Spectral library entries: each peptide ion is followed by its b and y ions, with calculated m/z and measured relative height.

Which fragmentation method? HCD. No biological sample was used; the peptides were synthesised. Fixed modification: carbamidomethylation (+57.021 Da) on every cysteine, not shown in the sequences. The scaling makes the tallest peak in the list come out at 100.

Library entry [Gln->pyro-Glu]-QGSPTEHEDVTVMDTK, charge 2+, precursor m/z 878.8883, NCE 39
147.113 53 y1
248.160 100 y2
353.146 6 b4
363.187 25 y3
454.193 14 b5
494.228 32 y4
582.744 8 b11 2+
583.236 6 b6
593.296 8 y5
694.344 8 y6
720.295 32 b7
849.337 26 b8
908.439 9 y8
964.364 67 b9
1037.482 5 y9
1063.433 29 b10
1164.480 12 b11

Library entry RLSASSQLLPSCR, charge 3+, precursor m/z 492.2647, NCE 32
175.119 7 y1
260.121 14 y4 2+
301.666 1 b6 2+
316.663 2 y5 2+
335.150 2 y2
365.696 2 b7 2+
422.182 7 y3
422.238 1 b8 2+
428.262 4 b4
515.294 8 b5
519.234 100 y4
602.326 6 b6
632.318 16 y5
730.384 44 b7
745.403 8 y6
843.468 29 b8
956.552 3 b9

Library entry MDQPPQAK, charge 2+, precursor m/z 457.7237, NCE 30
147.113 10 y1
218.150 7 y2
247.075 18 b2
346.208 2 y3
375.133 12 b3
443.261 28 y4
540.314 100 y5
668.373 6 y6
783.400 22 y7

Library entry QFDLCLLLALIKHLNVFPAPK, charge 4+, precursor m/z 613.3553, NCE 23
147.113 2 y1
244.166 5 y2
276.134 6 b2
412.255 5 y4
443.263 2 y8 2+
459.619 2 y12 3+
483.298 8 y13 3+
504.245 2 b4
511.793 2 y9 2+
520.992 17 y14 3+
558.687 13 y15 3+
575.840 3 y10 2+
596.382 31 y16 3+
598.343 2 b15 3+
632.382 12 y11 2+
649.725 100 y17 3+
658.392 2 y6
664.276 3 b5
687.420 32 y18 3+
688.924 23 y12 2+
724.443 51 y13 2+
725.762 61 y19 3+
772.435 6 y7
774.785 5 y20 3+
777.360 15 b6
780.985 46 y14 2+
837.527 15 y15 2+
890.444 10 b7

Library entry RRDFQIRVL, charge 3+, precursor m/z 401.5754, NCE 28
132.102 10 y1
157.108 4 b2 2+
214.622 100 b3 2+
231.170 4 y2
288.156 4 b4 2+
352.185 17 b5 2+
387.271 12 y3
408.727 10 b6 2+
500.355 21 y4
575.305 4 b4
628.414 6 y5
775.482 21 y6

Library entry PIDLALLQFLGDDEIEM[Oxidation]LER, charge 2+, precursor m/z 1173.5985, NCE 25
175.119 11 y1
211.144 8 b2
304.162 7 y2
326.171 46 b3
417.246 8 y3
439.255 28 b4
510.292 64 b5
564.281 9 y4
623.376 89 b6
693.324 16 y5
736.460 44 b7
806.408 8 y6
864.519 30 b8
935.450 8 y7
1011.587 36 b9
1050.477 16 y8
1124.671 17 b10
1165.504 21 y9
1181.693 3 b11
1222.526 100 y10
1296.720 3 b12
1335.610 53 y11
1482.678 61 y12
1610.737 48 y13
1653.873 2 b15
1723.821 32 y14
1836.905 15 y15
1907.942 7 y16